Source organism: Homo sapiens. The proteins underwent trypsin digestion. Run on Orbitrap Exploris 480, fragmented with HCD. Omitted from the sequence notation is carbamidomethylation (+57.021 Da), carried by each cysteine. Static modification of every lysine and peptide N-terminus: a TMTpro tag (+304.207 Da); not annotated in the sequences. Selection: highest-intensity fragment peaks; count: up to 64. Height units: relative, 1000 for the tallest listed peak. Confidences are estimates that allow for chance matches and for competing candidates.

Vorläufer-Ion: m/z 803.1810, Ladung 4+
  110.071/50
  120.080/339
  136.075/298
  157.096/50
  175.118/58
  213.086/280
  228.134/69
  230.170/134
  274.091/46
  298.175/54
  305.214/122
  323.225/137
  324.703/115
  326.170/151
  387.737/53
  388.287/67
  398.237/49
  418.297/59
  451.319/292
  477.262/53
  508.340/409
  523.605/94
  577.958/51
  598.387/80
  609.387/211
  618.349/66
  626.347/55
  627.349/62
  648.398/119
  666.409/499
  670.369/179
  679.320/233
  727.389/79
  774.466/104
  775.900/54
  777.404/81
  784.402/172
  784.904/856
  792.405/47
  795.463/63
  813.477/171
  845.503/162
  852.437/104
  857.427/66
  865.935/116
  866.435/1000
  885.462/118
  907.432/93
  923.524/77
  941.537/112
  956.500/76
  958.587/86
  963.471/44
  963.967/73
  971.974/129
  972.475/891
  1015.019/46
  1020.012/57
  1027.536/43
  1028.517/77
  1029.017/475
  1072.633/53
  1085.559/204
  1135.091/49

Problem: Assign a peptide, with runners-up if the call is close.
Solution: GDSDIDKNDYPDLIVGAFGTGK [almost certain, 99%]

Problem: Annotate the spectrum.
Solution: y1 451.32, y2 508.34, y3 609.39, y4 666.41, y5 813.48, y7 941.54, b2 477.26, b4 679.32, b5 792.41, b6 907.43, b7++ 670.37, b8++ 727.39, b9++ 784.90, b10++ 866.44, b12++ 972.48, b13++ 1029.02, b14++ 1085.56, b15++ 1135.09, y4-H2O 648.40, y4-H2O++ 324.70, y5-H2O 795.46, y5-H2O++ 398.24, y7-H2O 923.52, b9-H2O++ 775.90, b10-H2O++ 857.43, b12-H2O++ 963.47, b12-NH3++ 963.97, b13-H2O++ 1020.01, int VG 157.10, int PD 213.09, int VGA 228.13, int PDL 326.17, int DKND 777.40, imm(F) 120.08, imm(Y) 136.08, tag ion 305.21
Probably co-isolated: LNLEAINYM[Oxidation]AADGDFK, 3+, precursor 803.76. Ions: y2 598.39, b4 774.47, b5 845.50, y5 885.46, y6 956.50, b6 958.59, y7 1027.54, b7 1072.63